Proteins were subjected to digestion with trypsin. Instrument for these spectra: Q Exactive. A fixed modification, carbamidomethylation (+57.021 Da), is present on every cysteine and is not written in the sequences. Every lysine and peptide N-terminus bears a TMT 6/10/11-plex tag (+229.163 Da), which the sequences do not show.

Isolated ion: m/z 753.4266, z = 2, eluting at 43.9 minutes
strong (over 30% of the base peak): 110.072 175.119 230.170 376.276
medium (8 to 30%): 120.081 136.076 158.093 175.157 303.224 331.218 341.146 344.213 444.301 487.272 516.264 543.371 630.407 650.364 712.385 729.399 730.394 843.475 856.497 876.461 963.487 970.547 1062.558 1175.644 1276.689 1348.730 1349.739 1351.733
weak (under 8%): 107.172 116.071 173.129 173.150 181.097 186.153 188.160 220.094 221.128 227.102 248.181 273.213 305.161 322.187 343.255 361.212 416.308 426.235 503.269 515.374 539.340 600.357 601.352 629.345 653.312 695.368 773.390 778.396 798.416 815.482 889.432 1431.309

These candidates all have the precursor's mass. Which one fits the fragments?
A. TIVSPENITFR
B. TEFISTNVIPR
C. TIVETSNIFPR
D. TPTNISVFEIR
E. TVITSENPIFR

A
b and y ion matches: 13 for A, 3 for B, 7 for C, 4 for D and 6 for E.

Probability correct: 99%
Peaks accounted for: y1 (175.119), y2 (322.187), y5 (650.364), y7 (876.461), y8 (963.487), y9 (1062.558), y10 (1175.644), b1 (331.218), b2 (444.301), b3 (543.371), b4 (630.407), b6 (856.497), b7 (970.547), y1-NH3 (158.093), y2-NH3 (305.161), a1 (303.224), a2 (416.308), a3 (515.374), internal-PEN (341.146), F immonium (120.081), whole tag (230.170)